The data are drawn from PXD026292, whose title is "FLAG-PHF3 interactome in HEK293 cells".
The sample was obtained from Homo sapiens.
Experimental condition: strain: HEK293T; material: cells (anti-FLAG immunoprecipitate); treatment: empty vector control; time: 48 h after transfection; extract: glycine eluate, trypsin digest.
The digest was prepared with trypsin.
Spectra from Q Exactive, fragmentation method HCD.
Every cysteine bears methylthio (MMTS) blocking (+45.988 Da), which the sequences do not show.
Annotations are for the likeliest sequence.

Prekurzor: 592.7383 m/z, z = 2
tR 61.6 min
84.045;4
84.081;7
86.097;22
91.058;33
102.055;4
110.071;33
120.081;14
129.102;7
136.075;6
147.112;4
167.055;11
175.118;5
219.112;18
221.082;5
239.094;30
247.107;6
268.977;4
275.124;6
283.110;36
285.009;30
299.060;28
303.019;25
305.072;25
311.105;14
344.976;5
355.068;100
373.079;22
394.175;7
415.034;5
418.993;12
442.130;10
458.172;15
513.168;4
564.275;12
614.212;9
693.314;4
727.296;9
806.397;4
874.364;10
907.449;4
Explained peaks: 305.072: y2, 442.130: y3, 513.168: y4, 614.212: y5, 727.296: y6, 874.364: y7, 311.105: b2, 458.172: b3, 247.107: b2-64, 394.175: b3-64, 283.110: a2, 86.097: imm(L/I), 110.071: imm(H), 120.081: imm(F), 136.075: imm(Y)
Best hit: M(+15.99)YFLTAHHC (high)
PTMs: oxidation on M1; Monoisotopic mass: 1183.4613 Da; Matched intensity: 36%; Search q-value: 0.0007; Neutral mass: 1183.462 Da; Residues whose order the peaks leave open: M1-Y2, H8-C9